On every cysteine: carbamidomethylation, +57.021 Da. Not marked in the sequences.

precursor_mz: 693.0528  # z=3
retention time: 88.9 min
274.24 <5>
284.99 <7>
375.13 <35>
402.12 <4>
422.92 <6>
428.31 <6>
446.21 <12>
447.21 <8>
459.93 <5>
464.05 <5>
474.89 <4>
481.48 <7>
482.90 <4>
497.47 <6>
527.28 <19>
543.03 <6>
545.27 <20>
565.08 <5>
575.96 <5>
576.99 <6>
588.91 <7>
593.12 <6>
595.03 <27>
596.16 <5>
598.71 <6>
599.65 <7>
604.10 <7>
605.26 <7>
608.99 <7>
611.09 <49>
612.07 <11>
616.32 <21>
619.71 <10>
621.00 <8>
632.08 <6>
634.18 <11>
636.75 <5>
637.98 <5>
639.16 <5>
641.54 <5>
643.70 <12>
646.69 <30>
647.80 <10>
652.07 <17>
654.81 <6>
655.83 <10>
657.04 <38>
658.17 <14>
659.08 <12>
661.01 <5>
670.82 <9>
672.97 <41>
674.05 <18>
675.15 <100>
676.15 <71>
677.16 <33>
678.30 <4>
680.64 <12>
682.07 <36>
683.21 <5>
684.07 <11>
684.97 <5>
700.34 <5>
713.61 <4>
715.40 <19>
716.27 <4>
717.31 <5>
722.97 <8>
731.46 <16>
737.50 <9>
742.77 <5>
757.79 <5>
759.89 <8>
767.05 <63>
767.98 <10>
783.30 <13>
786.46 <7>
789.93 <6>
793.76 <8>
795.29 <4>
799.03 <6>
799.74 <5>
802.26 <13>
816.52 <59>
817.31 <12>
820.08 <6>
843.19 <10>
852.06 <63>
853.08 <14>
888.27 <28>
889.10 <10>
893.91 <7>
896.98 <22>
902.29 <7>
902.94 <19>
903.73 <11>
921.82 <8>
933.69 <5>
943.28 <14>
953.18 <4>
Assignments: 274.24 (y2 +VR), 375.13 (y3 +T), 446.21 (y4 +A), 545.27 (y5 +V), 616.32 (y6 +A), 715.40 (y7 +V), 786.46 (y8 +A), 896.98 (y18++), 284.99 (b2 +FH), 646.69 (b12++), 682.07 (b13++ +A), 731.46 (b14++ +V), 767.05 (b15++ +A), 816.52 (b16++ +V), 852.06 (b17++ +A), 902.94 (b18++ +T), 527.28 (y5-H2O), 672.97 (b13-H2O++), 716.27 (y7 M+1)
Possible sequences:
1) FHPLDPLSAAEIAVAVATVR	very likely
Mods: none | Calculated mass: 2076.1368 Da | Precursor mass error: -0.1 ppm | Intensity explained: 35% | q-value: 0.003 | Measured neutral mass: 2076.137 Da

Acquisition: The digesting enzyme was trypsin. Fragmentation technique: CID. Low-resolution MS/MS; allow 0.5 m/z on fragment masses.